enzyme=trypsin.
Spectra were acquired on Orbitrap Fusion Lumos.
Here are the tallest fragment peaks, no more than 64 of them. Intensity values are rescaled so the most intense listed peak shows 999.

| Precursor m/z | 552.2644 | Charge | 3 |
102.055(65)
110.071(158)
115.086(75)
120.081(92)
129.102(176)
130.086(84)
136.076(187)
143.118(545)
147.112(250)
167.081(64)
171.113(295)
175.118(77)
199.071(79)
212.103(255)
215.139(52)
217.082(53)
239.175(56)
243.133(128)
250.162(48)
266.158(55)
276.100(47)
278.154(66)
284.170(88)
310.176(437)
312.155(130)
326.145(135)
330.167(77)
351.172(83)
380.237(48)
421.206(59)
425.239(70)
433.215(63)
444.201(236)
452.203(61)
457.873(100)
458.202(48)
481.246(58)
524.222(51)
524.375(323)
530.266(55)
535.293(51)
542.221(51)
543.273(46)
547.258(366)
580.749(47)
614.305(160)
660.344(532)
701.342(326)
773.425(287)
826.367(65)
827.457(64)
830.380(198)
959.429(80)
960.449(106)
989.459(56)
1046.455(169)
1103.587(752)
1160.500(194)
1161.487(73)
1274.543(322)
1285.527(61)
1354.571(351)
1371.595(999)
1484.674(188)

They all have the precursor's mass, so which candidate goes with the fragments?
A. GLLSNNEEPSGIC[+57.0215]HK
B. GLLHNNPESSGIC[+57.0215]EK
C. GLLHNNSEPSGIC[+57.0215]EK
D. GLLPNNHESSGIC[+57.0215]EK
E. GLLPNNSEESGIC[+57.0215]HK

Option E: GLLPNNSEESGIC[+57.0215]HK.

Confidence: 99%
Labelled peaks:
| m/z | ion |
|---|---|
| 143.118 | a2 |
| 1354.571 | b13-NH3 |
| 701.342 | y6 |
| 1274.543 | y11 |
| 171.113 | b2 |
| 212.103 | PN internal |
| 147.112 | y1 |
| 444.201 | y3 |
| 830.380 | y7 |
| 1160.500 | y10 |
| 1484.674 | y13 |
| 129.102 | y1-H2O |
| 1046.455 | y9 |
| 614.305 | y5 |
| 110.071 | imm(H) |
| 326.145 | PNN internal |
| 284.170 | y2 |
| 130.086 | y1-NH3 |
| 351.172 | y6(2+) |
| 959.429 | y8 |
| 199.071 | SE-H2O internal |
| 102.055 | imm(E) |
| 266.158 | y2-H2O |
| 217.082 | SE internal |
| 542.221 | PNNSE internal |
| 580.749 | y10(2+) |